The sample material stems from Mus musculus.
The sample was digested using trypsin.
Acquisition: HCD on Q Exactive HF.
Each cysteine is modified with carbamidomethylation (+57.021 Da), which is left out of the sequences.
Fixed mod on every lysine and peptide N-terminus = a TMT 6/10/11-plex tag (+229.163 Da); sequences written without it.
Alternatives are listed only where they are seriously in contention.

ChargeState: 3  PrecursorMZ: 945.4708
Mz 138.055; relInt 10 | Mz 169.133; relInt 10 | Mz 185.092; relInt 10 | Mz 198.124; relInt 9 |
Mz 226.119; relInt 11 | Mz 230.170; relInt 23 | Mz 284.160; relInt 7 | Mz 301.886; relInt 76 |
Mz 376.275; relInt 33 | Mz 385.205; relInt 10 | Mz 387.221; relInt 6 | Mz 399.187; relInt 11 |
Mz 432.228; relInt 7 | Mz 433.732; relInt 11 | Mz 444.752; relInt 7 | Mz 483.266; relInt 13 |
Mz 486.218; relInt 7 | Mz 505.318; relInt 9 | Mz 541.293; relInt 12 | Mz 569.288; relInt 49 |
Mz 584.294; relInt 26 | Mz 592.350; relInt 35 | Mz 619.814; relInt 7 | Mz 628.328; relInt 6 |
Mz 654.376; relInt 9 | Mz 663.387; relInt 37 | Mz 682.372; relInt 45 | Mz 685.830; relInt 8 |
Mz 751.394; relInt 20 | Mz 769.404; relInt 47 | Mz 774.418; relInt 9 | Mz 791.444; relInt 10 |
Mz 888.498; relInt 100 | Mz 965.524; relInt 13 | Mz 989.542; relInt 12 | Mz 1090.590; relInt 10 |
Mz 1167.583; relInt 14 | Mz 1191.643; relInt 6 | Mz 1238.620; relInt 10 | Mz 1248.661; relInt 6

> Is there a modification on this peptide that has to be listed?
No modifications to list.

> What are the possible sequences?
DSHISPVSDACSTGTTTPQASEK
Certainty: near certain
Next best: none found

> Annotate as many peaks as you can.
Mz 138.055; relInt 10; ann unassigned | Mz 169.133; relInt 10; ann unassigned | Mz 185.092; relInt 10; ann internal-SP | Mz 198.124; relInt 9; ann internal-PQ-28 |
Mz 226.119; relInt 11; ann internal-PQ | Mz 230.170; relInt 23; ann whole tag | Mz 284.160; relInt 7; ann internal-SPV | Mz 301.886; relInt 76; ann unassigned |
Mz 376.275; relInt 33; ann y1 | Mz 385.205; relInt 10; ann b5^2 | Mz 387.221; relInt 6; ann y5-18^2 | Mz 399.187; relInt 11; ann internal-PVSD |
Mz 432.228; relInt 7; ann b2 | Mz 433.732; relInt 11; ann b6^2 | Mz 444.752; relInt 7; ann y6^2 | Mz 483.266; relInt 13; ann b7^2 |
Mz 486.218; relInt 7; ann unassigned | Mz 505.318; relInt 9; ann y2 | Mz 541.293; relInt 12; ann a3 | Mz 569.288; relInt 49; ann b3 |
Mz 584.294; relInt 26; ann b9^2 | Mz 592.350; relInt 35; ann y3 | Mz 619.814; relInt 7; ann b10^2 | Mz 628.328; relInt 6; ann unassigned |
Mz 654.376; relInt 9; ann a4 | Mz 663.387; relInt 37; ann y4 | Mz 682.372; relInt 45; ann b4 | Mz 685.830; relInt 8; ann unassigned |
Mz 751.394; relInt 20; ann b5-18 | Mz 769.404; relInt 47; ann b5 | Mz 774.418; relInt 9; ann y5-17 | Mz 791.444; relInt 10; ann y5 |
Mz 888.498; relInt 100; ann y6 | Mz 965.524; relInt 13; ann b7 | Mz 989.542; relInt 12; ann y7 | Mz 1090.590; relInt 10; ann y8 |
Mz 1167.583; relInt 14; ann b9 | Mz 1191.643; relInt 6; ann y9 | Mz 1238.620; relInt 10; ann b10 | Mz 1248.661; relInt 6; ann y10

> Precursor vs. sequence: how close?
The calculated m/z equals 945.4675; accordingly, the error equals +3.5 ppm.

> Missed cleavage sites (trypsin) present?
The peptide contains none.

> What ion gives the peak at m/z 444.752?
The ion y6^2 accounts for m/z 444.752: the last 6 residues (PQASEK), charge 2+.

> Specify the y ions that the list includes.
y1, y2, y3, y4, y5, y6, y7, y8, y9 and y10.